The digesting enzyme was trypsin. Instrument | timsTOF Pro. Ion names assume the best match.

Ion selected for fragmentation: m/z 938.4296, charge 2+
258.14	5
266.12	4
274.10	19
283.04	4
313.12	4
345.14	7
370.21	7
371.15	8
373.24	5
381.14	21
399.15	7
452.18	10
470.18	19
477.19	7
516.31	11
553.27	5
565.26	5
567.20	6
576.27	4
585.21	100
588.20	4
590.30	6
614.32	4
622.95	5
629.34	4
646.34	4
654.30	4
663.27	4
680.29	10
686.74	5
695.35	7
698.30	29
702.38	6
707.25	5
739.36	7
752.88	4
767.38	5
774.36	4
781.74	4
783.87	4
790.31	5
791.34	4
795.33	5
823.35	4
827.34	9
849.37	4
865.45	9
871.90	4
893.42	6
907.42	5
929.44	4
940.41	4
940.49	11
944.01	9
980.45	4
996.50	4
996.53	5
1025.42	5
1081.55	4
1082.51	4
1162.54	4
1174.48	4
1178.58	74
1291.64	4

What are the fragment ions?
516.31 is y4 | 702.38 is y5 | 865.45 is y6 | 1178.58 is y9 | 1291.64 is y10 | 646.34 is y10++ | 739.36 is y12++ | 399.15 is b4 | 470.18 is b5 | 585.21 is b6 | 698.30 is b7 | 795.33 is b8 | 1174.48 is b11 | 258.14 is y2-NH3 | 774.36 is y13-NH3++ | 381.14 is b4-H2O | 452.18 is b5-H2O | 567.20 is b6-H2O | 680.29 is b7-H2O | 929.44 is prec-H2O++ | 274.10 is int SAD | 345.14 is int ASAD | 663.27 is int PSEYW

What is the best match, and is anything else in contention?
(pyro)-QEASADLPSEYWQIQK
Reliability: near certain

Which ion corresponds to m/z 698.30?
Peak at m/z 698.30, assigned b7: the first 7 residues (QEASADL), charge 1+.

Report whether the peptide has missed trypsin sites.
There are none.

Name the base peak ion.
Identity of m/z 585.21: b6 - the first 6 residues (QEASAD), charge 1+.

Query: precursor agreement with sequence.
The theoretical value, m/z 938.4416, yields a relative error of -12.8 ppm.